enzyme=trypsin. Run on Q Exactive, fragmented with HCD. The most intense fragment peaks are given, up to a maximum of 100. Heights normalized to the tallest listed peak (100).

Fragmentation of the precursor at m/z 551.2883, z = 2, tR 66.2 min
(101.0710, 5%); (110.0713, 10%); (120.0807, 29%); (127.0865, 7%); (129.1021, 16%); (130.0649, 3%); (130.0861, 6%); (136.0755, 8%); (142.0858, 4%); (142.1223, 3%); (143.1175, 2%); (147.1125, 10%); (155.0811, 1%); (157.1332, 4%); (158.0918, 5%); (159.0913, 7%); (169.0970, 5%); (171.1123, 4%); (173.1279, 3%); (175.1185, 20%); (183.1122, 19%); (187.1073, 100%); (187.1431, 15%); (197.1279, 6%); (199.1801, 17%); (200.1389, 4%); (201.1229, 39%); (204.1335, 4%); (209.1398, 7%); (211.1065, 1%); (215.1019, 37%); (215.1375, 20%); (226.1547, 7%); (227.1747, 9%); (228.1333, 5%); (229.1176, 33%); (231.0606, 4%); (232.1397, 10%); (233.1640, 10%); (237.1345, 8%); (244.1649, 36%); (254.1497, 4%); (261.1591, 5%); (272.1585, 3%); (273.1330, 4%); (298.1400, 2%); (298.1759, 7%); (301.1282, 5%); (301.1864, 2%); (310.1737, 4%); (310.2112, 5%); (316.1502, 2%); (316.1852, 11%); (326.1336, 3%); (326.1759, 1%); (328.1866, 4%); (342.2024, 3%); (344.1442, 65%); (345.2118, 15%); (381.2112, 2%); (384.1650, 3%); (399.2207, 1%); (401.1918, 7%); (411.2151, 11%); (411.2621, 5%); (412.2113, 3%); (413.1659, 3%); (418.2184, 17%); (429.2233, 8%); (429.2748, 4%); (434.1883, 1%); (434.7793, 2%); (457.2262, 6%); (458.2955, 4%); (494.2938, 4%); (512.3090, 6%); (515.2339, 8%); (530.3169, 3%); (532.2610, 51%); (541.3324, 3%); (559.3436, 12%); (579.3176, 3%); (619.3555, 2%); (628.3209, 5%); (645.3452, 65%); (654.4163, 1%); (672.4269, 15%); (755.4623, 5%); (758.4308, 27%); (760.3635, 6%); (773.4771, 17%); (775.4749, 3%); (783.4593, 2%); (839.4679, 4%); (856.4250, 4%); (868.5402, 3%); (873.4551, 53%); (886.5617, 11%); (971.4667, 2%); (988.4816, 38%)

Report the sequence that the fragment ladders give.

The precursor has m/z 551.2883 and charge 2+, which gives a neutral mass of 1100.562 Da.

y-ion ladder, read starting at the C-terminus, from H2O plus a proton (19.018):
y1 175.1185: +156.1007 = R
y2 232.1397: +57.0212 = G
y3 418.2184: +186.0787 = W
y4 532.2610: +114.0426 = N
y5 645.3452: +113.0842 = L/I
y6 758.4308: +113.0856 = L/I
y7 873.4551: +115.0243 = D
y8 988.4816: +115.0265 = D
Last y ion to MH+: 113.09 = L/I

From a start of one proton (1.007), the b ions read from the N-terminal end:
b2 229.1176: +228.1103 = a gap that may be D + L/I, or E + V, or M + P (this step gives no order)
b3 344.1442: +115.0266 = D
b4 457.2262: +113.0820 = L/I

LDDLLNWGR is the matched peptide, and its calculated mass is 1100.561 Da. The steps do not tell L from I, so the letters chosen there are not shown by the ladders.

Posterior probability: 0.99
Identified fragments:
  158.0918 y1-NH3
  159.0913 W immonium
  175.1185 y1
  199.1801 internal-LL-CO
  200.1389 internal-LN-CO
  201.1229 a2
  211.1065 b2-H2O
  227.1747 internal-LL
  228.1333 internal-LN
  229.1176 b2
  231.0606 internal-DD
  232.1397 y2
  273.1330 internal-NW-CO
  301.1282 internal-NW
  316.1502 a3
  326.1336 b3-H2O
  342.2024 internal-DLL
  344.1442 b3
  401.1918 y3-NH3
  418.2184 y3
  457.2262 b4
  515.2339 y4-NH3
  532.2610 y4
  628.3209 y5-NH3
  645.3452 y5
  758.4308 y6
  856.4250 y7-NH3
  873.4551 y7
  988.4816 y8